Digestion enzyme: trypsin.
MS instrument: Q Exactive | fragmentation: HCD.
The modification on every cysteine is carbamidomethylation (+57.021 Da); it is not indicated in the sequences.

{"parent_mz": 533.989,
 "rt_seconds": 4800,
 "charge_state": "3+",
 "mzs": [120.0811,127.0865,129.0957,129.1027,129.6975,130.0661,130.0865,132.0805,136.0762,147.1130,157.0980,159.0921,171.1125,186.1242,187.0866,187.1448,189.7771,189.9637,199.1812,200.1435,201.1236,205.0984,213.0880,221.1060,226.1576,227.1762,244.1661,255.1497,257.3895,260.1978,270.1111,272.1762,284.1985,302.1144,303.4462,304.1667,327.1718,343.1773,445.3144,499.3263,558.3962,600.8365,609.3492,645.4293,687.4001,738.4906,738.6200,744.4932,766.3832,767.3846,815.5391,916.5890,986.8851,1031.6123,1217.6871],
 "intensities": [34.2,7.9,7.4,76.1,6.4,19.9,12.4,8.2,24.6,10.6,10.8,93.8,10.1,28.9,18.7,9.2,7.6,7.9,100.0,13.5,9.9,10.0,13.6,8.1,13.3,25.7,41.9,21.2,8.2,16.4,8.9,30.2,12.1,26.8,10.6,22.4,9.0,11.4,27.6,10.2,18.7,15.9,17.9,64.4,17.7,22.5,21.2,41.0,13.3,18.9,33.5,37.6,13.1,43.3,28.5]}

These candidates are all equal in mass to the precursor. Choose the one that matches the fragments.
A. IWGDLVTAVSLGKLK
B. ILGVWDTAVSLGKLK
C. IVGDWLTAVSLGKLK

Option B, ILGVWDTAVSLGKLK.

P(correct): 99%
Identified fragments: 147.1130 y1, 260.1978 y2, 445.3144 y4, 558.3962 y5, 645.4293 y6, 744.4932 y7, 815.5391 y8, 916.5890 y9, 1031.6123 y10, 1217.6871 y11, 609.3492 y11^2, 687.4001 y13^2, 227.1762 b2, 284.1985 b3, 129.1027 y1-H2O, 130.0865 y1-NH3, 600.8365 y11-NH3^2, 199.1812 a2, 157.0980 int(GV), 171.1125 int(LG), 186.1242 int(GK), 201.1236 int(SL), 302.1144 int(WD), 343.1773 int(GVW), 159.0921 immonium W